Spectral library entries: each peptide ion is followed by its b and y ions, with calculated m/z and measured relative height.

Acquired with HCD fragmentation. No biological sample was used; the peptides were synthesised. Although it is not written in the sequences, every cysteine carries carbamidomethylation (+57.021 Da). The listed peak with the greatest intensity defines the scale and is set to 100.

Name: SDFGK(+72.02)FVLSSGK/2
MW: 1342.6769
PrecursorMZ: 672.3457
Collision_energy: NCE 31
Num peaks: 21
147.113 16 y1
203.066 37 b2
204.134 24 y2
291.166 36 y3
350.135 15 b3
378.198 73 y4
407.156 9 b4
469.271 16 y8^2
491.282 50 y5
497.782 1 y9^2
571.316 14 y10^2
590.351 35 y6
599.293 1 b11^2
607.272 12 b5
737.419 100 y7
754.341 5 b6
853.409 2 b7
937.535 17 y8
994.557 57 y9
1141.625 16 y10
1256.652 1 y11

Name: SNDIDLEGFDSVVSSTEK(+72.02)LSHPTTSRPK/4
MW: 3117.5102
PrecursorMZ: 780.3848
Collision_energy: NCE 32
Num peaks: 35
147.113 12 y1
202.082 14 b2
244.166 7 y2
317.109 24 b3
375.212 3 y10^3
400.267 1 y3
462.257 7 y8^2
487.299 3 y4
545.220 16 b5
562.315 5 y10^2
588.346 1 y5
642.681 2 y17^3
658.304 11 b6
662.373 34 y11^2
689.394 1 y6
726.894 6 y12^2
777.418 19 y13^2
786.447 62 y7
787.347 4 b7
820.934 49 y14^2
844.368 12 b8
864.450 100 y15^2
913.984 54 y16^2
923.506 12 y8
963.518 11 y17^2
1007.034 2 y18^2
1010.538 11 y9
1106.464 5 b10
1123.622 1 y10
1138.082 1 y20^2
1166.593 3 y21^2
1193.496 1 b11
1292.564 2 b12
1323.738 4 y11
1553.828 2 y13

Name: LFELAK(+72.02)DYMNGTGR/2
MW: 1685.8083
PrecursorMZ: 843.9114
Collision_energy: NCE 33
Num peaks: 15
175.119 23 y1
232.140 14 y2
261.160 100 b2
390.202 79 b3
390.210 79 y4
503.286 10 b4
504.252 27 y5
635.293 27 y6
798.356 74 y7
913.383 97 y8
1113.499 88 y9
1184.536 100 y10
1297.613 41 b10
1297.620 41 y11
1426.663 31 y12